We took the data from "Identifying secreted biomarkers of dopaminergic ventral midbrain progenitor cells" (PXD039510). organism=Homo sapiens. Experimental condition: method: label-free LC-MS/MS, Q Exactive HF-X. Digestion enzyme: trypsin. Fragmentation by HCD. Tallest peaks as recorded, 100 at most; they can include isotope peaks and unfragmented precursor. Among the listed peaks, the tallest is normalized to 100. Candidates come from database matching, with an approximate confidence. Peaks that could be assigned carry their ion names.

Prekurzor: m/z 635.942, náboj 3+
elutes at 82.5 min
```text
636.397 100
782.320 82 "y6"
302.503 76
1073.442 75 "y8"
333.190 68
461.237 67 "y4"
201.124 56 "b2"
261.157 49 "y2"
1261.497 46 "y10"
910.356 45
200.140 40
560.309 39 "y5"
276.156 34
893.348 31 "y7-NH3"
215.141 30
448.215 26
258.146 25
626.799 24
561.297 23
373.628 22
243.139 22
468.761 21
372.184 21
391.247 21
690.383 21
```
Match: LSLEDSGMYQC[+119.0041]VAENK
Estimated probability: 0.40
Runners-up: none of these, 0.60
Measured neutral mass: 1904.804 Da